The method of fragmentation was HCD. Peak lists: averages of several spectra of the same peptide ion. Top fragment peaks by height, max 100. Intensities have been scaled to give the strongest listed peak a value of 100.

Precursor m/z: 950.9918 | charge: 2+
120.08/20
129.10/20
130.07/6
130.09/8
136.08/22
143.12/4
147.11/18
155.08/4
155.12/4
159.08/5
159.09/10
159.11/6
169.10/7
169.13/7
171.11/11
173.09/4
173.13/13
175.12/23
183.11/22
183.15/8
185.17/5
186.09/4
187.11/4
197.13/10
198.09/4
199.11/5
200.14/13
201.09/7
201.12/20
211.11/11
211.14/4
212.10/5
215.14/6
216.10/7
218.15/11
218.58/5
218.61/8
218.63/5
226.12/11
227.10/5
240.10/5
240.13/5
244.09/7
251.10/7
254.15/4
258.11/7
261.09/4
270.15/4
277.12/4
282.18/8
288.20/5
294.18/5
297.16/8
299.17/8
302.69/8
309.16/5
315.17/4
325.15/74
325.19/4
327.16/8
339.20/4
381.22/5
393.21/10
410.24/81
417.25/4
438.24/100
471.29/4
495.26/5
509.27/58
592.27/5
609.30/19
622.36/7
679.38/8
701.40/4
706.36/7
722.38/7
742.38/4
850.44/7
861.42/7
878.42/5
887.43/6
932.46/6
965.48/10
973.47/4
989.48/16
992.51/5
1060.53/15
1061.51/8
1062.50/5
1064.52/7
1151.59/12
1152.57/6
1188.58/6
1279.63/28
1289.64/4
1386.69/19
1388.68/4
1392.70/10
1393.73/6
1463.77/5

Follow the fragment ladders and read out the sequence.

The neutral mass is 1899.969 Da for the 2+ precursor at m/z 950.9918.

y series | from C-terminus | start H2O + H+ (19.018):
y1 147.11: +128.09 = K
y2 218.15: +71.04 = A
y3 381.22: +163.07 = Y
y4 495.26: +114.04 = N
y5 609.30: +114.04 = N
y6 722.38: +113.08 = L/I
y7 850.44: +128.06 = Q
y8 965.48: +115.04 = D
y10 1151.59: +186.11 = possibly S + V (order not shown)
y ion 1279.63: +128.04 = possibly Q, or A + G (order not shown)
y ion 1392.70: +113.07 = L/I
Interval from the last y ion to the full peptide (MH+): 508.28 = a gap of unknown composition

b ions in order from the N-terminus, measured from a proton (1.007):
b ion 211.11: +210.10 = a gap of unknown composition
b ion 325.15: +114.04 = N
b ion 438.24: +113.09 = L/I
b ion 509.27: +71.03 = A
b ion 622.36: +113.09 = L/I
b ion 679.38: +57.02 = G

Between the cleavages of b 679.38 and y 1151.59, by the precursor mass: 71.01 = A

These steps get as far as [210.10 Da]NLALGA[186.11 Da]DQLNNYAK, leaving the gaps open. I and L are not distinguished.

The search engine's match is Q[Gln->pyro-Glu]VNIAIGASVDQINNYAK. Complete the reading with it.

Gap 210.10 -> Q[Gln->pyro-Glu]V (210.100)
Gap 186.11 -> SV (186.100)
Whole peptide: calculated 1899.969 Da, measured 1899.969.

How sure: near certain
Fragment ions:
147.11 → y(1)
218.15 → y(2)
381.22 → y(3)
495.26 → y(4)
609.30 → y(5)
722.38 → y(6)
850.44 → y(7)
965.48 → y(8)
1064.52 → y(9)
1151.59 → y(10)
1279.63 → y(12)
1392.70 → y(13)
1463.77 → y(14)
211.11 → b(2)
325.15 → b(3)
438.24 → b(4)
509.27 → b(5)
622.36 → b(6)
679.38 → b(7)
129.10 → y(1)-H2O
130.09 → y(1)-NH3
200.14 → y(2)-H2O
201.12 → y(2)-NH3
592.27 → y(5)-NH3
183.11 → a(2)
297.16 → a(3)
410.24 → a(4)
143.12 → IG-CO internal
159.08 → AS internal
159.11 → SV-CO internal
169.10 → SV-H2O internal
171.11 → IG internal
187.11 → SV internal
198.09 → GAS-H2O internal
216.10 → GAS internal
244.09 → DQ internal
299.17 → NIA internal
315.17 → GASV internal
136.08 → imm. Y